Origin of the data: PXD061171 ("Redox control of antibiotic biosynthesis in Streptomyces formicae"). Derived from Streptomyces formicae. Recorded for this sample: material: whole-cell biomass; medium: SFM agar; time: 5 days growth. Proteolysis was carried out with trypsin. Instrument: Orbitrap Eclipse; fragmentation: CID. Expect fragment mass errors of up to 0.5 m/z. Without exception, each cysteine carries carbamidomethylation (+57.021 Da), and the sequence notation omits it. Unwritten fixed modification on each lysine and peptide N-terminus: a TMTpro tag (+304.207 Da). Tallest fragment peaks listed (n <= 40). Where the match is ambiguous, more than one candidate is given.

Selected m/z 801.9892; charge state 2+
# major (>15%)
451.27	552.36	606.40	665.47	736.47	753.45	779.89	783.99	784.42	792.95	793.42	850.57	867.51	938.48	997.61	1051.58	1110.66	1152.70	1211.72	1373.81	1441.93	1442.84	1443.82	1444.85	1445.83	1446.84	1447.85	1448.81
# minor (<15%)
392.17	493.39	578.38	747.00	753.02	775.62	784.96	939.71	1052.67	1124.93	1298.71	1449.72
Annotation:
y1 451.27
y2 552.36
y3 665.47
y4 736.47
y5 850.57
y6 997.61
y7 1110.66
y8 1211.72
b1 392.17
b2 493.39
b3 606.40
b4 753.45
b5 867.51
b6 938.48
b7 1051.58
b8 1152.70
a3 578.38
prec-H2O 2+ 792.95
b7 13C 1052.67
Candidates, best first:
- STLFNALTK (firm)
Mods: only the fixed ones | Theoretical neutral mass: 1601.9638 Da | Precursor error: +0.0 ppm | Share of listed intensity explained: 50% | Bond coverage: 8 of 8 | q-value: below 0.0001 | Source protein: Ribosome-binding ATPase YchF (ychF, A0ABY3WKI1) | Location: 16-24 | Taxon: Streptomyces formicae | Stretches of unproven order: none